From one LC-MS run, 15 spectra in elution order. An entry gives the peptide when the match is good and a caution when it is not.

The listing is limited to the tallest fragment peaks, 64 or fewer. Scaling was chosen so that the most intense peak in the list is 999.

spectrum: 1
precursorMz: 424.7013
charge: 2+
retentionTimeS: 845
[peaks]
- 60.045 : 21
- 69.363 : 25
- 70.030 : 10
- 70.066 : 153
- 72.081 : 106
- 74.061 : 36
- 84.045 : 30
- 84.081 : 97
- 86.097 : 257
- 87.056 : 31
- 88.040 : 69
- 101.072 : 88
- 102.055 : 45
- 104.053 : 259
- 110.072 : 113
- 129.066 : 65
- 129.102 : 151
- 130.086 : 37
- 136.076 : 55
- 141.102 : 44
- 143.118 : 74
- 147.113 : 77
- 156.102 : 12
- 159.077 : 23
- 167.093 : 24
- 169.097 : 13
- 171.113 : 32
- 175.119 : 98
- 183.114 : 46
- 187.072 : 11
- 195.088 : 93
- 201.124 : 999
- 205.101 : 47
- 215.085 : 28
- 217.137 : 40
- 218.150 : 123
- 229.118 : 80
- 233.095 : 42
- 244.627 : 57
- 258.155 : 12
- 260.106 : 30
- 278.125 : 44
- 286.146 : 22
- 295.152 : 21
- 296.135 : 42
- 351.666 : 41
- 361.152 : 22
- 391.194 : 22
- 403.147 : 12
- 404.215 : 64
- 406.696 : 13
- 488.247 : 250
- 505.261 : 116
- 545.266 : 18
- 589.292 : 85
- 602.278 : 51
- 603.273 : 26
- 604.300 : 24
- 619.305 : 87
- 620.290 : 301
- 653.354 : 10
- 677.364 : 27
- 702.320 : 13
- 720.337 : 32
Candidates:
1. GAMTPSER: 0.60
Annotated peaks:
imm S	60.045
imm P	70.066
imm T	74.061
imm E-H2O	84.045
a2	101.072
imm E	102.055
imm M	104.053
b2	129.066
y1	175.119
y4 2+	244.627
b3	260.106
y2-H2O	286.146
y5 2+	295.152
y6-H2O 2+	351.666
b4	361.152
y3	391.194
y4	488.247
y5	589.292
y6-H2O	702.320
y6	720.337

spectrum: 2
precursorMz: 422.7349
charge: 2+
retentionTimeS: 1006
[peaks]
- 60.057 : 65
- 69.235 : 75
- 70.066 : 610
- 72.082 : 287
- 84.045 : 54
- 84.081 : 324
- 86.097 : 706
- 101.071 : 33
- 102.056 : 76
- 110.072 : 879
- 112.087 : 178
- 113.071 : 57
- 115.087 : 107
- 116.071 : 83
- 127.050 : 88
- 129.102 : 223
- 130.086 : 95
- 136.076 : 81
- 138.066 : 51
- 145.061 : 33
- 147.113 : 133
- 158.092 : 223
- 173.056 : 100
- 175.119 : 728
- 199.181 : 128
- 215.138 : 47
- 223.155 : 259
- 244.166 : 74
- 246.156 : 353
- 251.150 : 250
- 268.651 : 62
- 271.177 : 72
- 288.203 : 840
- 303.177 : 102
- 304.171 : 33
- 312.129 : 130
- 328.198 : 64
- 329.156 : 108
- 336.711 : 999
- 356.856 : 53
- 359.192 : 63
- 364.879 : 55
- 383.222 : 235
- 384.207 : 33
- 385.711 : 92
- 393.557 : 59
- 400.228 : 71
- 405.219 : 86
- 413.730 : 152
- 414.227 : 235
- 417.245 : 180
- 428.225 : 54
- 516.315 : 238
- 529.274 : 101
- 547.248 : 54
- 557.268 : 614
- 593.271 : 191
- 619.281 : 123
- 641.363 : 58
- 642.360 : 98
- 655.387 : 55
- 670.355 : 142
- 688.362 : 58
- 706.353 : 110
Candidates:
1. GDRVELR: 0.70
Annotated peaks:
imm V	72.082
imm E-H2O	84.045
imm L/I	86.097
imm E	102.056
imm R-NH3	112.087
a2	145.061
y1-NH3	158.092
b2	173.056
y1	175.119
y2-NH3	271.177
y2	288.203
b3-NH3	312.129
y5-NH3 2+	328.198
b3	329.156
y5 2+	336.711
y6-NH3 2+	385.711
a4	400.228
precursor-H2O 2+	413.730
precursor-NH3 2+	414.227
y3	417.245
b4	428.225
y4	516.315
a5	529.274
b5	557.268
a6	642.360
y5-NH3	655.387
b6	670.355

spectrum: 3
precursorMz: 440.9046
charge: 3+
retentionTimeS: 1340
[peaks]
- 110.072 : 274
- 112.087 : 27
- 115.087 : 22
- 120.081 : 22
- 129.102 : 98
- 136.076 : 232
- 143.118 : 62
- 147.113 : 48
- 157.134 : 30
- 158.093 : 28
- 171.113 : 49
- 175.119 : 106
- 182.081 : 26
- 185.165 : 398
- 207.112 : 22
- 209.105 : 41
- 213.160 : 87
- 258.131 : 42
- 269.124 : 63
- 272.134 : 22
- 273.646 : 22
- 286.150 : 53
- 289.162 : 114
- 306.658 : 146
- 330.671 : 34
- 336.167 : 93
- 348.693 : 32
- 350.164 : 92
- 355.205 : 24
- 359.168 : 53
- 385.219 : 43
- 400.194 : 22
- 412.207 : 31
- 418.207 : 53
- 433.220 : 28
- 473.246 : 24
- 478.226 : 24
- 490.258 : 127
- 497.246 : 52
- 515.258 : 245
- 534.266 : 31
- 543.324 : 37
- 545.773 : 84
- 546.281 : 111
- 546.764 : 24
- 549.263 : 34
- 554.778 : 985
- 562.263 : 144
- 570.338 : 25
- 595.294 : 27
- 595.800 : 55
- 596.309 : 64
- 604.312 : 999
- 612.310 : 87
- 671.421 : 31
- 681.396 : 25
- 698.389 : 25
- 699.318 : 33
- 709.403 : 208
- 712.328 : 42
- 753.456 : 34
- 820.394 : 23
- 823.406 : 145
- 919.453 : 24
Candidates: not identified

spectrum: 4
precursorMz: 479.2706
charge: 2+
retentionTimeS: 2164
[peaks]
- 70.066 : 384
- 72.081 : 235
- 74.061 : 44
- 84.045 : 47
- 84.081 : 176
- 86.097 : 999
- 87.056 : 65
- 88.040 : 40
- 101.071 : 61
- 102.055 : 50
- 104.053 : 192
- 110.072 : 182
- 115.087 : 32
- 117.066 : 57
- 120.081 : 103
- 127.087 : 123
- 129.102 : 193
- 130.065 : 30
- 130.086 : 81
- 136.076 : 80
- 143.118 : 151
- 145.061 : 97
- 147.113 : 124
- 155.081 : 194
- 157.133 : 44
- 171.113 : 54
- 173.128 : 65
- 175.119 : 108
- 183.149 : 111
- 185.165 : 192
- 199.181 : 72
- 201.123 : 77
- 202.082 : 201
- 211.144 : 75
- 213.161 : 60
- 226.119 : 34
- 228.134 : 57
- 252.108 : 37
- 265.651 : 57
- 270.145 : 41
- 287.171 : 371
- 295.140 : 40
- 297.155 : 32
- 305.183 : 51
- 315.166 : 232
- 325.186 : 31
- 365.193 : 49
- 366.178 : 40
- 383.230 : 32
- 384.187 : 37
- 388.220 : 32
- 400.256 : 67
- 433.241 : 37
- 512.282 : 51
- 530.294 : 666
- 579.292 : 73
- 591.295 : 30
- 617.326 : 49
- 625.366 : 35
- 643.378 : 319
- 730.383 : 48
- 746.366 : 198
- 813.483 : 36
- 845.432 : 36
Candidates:
1. SGGILPGASAK: 0.99
Theoretical neutral mass: 956.5291 Da
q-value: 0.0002
Annotated peaks:
imm P	70.066
imm K-NH3	84.081
imm L/I	86.097
a2	117.066
PG-CO internal	127.087
y1-H2O	129.102
y1-NH3	130.086
GI-CO internal	143.118
b2	145.061
y1	147.113
PG internal	155.081
GI internal	171.113
LP-CO internal	183.149
y2-NH3	201.123
b3	202.082
LP internal	211.144
PGA internal	226.119
GGI internal	228.134
y6 2+	265.651
y3-H2O	287.171
b4-H2O	297.155
y3	305.183
b4	315.166
PGASA internal	384.187
y5	433.241
y6-H2O	512.282
y6	530.294
y7-H2O	625.366
y7	643.378
y9	813.483

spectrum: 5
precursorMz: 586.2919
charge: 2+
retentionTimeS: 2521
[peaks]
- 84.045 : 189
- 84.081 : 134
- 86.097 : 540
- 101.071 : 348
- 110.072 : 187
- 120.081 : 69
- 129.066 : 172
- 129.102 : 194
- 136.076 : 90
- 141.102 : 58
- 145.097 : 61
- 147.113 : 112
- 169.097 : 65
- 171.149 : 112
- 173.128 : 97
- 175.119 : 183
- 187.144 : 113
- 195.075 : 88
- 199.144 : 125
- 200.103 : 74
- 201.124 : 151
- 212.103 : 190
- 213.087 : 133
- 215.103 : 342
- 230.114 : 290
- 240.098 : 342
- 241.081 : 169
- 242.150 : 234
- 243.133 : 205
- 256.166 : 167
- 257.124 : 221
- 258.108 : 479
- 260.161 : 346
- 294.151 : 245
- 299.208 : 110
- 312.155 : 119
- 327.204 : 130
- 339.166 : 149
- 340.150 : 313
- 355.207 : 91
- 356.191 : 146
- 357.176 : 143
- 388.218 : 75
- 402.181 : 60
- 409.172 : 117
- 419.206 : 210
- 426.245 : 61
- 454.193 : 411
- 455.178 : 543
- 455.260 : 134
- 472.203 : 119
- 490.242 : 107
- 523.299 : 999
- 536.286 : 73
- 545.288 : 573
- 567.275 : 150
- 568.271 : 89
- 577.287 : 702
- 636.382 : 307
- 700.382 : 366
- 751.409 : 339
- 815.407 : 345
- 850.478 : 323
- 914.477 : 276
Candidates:
1. QEVDLPAPM[+15.9949]R: 0.99
Theoretical neutral mass: 1170.5703 Da
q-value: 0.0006
Annotated peaks:
imm E-H2O	84.045
imm L/I	86.097
a1	101.071
PA-CO internal	141.102
PA internal	169.097
y1	175.119
VD internal	215.103
a2	230.114
b2-H2O	240.098
b2-NH3	241.081
b2	258.108
y5 2+	294.151
b3-H2O	339.166
b3-NH3	340.150
y3-CH4SO	355.207
b3	357.176
y3-NH3	402.181
y3	419.206
y4-CH4SO	426.245
b4-H2O	454.193
b4-NH3	455.178
b4	472.203
y4	490.242
y5-CH4SO	523.299
b5-H2O	567.275
precursor-H2O 2+	577.287
y6-CH4SO	636.382
y6	700.382
y7-CH4SO	751.409
y7	815.407
y8-CH4SO	850.478
y8	914.477

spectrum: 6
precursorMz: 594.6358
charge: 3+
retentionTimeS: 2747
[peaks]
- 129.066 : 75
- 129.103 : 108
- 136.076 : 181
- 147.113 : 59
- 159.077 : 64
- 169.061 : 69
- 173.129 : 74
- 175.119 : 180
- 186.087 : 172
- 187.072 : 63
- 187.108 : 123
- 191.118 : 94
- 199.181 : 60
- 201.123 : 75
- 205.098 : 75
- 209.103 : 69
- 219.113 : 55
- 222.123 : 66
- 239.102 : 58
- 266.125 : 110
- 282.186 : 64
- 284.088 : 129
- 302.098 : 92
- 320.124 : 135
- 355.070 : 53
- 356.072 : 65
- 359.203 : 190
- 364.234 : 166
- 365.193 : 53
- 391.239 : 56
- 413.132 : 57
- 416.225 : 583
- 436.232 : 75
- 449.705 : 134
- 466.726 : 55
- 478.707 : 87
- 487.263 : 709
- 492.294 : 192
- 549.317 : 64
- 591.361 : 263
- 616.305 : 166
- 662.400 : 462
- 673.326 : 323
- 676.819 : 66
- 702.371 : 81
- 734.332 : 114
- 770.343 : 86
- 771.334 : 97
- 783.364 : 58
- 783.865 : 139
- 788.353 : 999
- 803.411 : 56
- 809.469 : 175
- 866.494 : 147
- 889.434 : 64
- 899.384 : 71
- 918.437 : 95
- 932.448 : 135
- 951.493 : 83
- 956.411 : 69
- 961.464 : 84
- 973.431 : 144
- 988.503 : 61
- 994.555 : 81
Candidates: no reliable match

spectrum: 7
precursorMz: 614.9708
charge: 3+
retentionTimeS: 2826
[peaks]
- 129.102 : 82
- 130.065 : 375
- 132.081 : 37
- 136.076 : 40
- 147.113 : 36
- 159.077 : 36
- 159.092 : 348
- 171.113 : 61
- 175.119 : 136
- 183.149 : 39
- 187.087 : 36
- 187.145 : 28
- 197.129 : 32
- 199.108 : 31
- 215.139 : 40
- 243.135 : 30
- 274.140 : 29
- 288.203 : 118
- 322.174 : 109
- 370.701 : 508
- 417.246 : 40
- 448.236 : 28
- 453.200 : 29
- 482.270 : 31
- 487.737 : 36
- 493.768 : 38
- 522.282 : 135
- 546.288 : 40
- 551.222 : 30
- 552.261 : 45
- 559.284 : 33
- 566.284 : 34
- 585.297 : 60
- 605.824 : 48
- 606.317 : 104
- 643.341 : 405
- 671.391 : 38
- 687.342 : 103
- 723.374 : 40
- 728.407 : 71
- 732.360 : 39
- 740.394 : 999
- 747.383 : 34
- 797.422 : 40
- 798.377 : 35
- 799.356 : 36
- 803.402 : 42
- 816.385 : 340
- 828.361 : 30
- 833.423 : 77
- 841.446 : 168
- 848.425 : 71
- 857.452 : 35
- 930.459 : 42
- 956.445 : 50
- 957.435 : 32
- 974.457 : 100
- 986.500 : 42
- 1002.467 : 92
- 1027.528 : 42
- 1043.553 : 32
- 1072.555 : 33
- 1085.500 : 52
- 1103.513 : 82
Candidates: none found

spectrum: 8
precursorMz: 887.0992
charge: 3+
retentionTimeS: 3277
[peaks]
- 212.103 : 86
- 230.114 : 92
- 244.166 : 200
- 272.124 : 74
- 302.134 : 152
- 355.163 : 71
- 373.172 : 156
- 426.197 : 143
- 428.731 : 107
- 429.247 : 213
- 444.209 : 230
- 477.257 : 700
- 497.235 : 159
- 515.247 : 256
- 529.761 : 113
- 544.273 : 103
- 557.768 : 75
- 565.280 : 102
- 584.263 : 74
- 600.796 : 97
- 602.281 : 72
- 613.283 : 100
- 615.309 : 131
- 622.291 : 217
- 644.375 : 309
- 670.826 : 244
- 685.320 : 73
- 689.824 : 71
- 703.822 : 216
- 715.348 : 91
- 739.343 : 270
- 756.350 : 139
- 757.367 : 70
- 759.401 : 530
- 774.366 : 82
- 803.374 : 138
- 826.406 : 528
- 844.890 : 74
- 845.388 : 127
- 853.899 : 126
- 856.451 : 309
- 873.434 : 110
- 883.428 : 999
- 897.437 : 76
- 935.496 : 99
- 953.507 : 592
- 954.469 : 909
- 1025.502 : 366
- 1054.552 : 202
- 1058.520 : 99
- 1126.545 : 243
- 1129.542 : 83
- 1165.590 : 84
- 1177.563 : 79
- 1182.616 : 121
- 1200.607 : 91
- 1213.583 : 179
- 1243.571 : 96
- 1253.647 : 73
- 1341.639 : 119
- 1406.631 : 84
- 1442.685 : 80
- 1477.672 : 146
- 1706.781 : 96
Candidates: unknown

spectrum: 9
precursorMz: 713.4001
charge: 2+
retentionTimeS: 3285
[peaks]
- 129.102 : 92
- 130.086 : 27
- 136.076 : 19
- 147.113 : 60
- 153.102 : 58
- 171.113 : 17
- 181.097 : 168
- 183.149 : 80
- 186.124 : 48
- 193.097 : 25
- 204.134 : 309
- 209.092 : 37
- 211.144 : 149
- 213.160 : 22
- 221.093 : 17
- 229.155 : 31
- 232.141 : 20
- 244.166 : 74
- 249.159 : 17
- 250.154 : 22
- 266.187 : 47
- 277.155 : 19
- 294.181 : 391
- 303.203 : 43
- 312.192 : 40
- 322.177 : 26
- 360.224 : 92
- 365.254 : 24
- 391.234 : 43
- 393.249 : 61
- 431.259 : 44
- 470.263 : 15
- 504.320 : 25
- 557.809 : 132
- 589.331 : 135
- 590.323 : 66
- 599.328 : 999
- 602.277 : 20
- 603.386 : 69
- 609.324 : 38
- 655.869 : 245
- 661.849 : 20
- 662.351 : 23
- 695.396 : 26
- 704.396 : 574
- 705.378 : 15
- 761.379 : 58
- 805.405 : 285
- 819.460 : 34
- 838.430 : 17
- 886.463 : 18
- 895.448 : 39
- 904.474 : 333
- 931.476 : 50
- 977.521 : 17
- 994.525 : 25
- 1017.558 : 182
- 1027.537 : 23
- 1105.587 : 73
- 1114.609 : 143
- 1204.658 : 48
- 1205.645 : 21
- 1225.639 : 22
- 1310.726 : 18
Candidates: no peptide assigned

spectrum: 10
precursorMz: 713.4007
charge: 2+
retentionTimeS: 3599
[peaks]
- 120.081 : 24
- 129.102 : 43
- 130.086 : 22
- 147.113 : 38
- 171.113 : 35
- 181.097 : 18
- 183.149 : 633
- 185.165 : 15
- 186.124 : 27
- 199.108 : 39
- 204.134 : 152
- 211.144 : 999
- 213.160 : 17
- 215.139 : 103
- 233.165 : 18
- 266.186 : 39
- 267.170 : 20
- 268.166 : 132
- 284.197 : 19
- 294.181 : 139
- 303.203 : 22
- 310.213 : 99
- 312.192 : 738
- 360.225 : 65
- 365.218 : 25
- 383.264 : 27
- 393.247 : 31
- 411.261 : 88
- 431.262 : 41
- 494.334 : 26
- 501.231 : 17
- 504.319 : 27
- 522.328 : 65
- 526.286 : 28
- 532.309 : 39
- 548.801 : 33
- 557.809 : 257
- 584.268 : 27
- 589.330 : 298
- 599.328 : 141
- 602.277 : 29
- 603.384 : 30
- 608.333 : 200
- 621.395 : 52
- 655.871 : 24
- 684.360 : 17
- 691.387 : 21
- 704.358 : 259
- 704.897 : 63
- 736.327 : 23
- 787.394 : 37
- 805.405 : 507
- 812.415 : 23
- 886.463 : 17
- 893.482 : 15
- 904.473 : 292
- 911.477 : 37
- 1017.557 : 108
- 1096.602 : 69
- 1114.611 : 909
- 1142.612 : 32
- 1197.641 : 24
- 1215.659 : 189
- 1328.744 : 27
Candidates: none found

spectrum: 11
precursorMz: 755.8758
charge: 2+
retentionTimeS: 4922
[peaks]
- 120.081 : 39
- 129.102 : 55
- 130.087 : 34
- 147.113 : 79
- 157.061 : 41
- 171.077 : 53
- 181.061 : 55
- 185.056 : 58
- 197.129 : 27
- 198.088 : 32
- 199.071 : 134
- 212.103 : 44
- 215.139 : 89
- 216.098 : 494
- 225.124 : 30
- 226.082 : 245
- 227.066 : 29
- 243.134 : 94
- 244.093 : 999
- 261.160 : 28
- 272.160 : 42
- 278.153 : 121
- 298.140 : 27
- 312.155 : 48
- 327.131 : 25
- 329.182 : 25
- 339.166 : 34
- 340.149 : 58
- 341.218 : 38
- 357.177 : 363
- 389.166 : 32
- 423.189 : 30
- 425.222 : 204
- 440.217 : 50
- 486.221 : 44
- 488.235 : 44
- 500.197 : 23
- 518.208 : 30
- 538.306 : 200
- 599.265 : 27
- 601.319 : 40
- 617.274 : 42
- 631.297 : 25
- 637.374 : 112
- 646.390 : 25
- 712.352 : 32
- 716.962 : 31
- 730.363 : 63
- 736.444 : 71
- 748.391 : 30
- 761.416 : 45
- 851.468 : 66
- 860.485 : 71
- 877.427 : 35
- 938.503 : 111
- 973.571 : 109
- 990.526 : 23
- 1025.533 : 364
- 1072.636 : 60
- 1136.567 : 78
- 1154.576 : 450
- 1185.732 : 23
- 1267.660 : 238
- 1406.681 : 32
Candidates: no confident match

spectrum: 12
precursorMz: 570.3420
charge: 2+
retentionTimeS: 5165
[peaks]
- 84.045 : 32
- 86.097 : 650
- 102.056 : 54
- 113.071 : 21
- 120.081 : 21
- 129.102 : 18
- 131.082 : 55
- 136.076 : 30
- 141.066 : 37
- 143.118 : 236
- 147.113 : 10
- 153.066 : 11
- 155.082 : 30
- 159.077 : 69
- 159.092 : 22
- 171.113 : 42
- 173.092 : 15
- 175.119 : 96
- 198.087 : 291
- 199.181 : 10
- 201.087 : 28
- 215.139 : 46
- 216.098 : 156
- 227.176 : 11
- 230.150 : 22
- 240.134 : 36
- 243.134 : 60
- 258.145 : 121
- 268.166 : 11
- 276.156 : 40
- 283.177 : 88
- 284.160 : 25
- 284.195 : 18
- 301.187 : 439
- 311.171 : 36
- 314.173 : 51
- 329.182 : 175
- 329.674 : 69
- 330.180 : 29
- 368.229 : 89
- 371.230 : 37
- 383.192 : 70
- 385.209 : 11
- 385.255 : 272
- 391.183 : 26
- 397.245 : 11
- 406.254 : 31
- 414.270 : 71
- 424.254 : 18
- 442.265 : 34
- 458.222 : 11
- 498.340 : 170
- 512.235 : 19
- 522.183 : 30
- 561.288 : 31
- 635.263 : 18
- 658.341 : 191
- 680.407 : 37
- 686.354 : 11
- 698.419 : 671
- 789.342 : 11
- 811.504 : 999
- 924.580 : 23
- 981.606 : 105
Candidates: unidentified
Seems to contain ions of: DGGYEITAELPGLDEK [z=3] - y1 147.113, y2 276.156, y3 391.183, b5 522.183, y5 561.288, b6 635.263, y6 658.341

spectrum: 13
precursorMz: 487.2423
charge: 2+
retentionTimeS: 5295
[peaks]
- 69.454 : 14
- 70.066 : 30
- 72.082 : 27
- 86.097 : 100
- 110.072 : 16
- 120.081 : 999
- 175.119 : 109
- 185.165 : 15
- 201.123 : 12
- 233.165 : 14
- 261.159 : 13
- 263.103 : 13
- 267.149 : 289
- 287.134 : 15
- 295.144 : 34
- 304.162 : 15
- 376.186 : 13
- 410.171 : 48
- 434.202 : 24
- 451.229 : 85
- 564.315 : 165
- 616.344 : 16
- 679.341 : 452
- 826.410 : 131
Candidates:
1. FFDLFER: 0.99
Theoretical neutral mass: 972.4705 Da
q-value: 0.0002
Annotated peaks:
imm L/I	86.097
imm F	120.081
y1	175.119
LF-CO internal	233.165
LF internal	261.159
FD internal	263.103
a2	267.149
y2-NH3	287.134
b2	295.144
y2	304.162
FDL internal	376.186
b3	410.171
y3-NH3	434.202
y3	451.229
y4	564.315
y5	679.341
y6	826.410

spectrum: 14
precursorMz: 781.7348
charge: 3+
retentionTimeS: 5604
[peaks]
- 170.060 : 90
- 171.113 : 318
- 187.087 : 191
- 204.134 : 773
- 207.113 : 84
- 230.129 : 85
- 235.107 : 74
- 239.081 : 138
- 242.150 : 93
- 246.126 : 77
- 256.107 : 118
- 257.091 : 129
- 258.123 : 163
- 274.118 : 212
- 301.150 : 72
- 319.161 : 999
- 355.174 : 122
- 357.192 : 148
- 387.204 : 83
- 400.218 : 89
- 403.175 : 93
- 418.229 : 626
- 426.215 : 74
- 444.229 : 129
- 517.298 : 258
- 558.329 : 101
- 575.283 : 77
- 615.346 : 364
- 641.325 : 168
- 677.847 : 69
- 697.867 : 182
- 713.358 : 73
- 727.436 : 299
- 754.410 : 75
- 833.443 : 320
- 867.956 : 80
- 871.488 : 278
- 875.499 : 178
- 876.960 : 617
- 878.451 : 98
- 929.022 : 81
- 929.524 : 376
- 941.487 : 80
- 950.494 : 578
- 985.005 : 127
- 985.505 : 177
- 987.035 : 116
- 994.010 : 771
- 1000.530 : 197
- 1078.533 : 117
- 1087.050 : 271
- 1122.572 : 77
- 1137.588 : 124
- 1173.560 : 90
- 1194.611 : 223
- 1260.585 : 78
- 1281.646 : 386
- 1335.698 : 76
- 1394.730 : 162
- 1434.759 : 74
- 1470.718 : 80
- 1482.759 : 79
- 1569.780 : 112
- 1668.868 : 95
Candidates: none found

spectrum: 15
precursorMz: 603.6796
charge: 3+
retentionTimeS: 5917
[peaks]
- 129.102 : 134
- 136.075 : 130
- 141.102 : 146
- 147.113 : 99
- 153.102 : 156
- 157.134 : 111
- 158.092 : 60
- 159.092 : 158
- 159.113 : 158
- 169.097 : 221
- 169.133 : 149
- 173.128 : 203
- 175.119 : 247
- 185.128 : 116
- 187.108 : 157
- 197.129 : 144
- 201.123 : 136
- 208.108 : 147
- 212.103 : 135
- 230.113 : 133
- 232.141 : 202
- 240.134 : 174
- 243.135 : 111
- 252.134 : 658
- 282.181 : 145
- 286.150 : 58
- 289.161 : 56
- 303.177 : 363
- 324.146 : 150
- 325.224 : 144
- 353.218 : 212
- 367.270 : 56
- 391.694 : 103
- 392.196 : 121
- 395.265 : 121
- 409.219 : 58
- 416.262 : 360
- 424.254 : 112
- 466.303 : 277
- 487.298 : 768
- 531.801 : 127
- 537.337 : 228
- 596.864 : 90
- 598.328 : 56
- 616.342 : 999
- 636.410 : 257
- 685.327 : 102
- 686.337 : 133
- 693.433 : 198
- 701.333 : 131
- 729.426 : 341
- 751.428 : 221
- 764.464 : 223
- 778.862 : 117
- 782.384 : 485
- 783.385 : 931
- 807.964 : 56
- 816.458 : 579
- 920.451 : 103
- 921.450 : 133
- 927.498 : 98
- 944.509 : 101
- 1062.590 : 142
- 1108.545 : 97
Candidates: no peptide assigned

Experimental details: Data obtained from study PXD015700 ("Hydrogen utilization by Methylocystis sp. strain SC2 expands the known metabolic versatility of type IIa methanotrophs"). The sample was sourced from Methylocystis hydrogenophila. Sample details: strain: SC2; material: cells. The sample was digested using trypsin. Spectrometer: Q Exactive.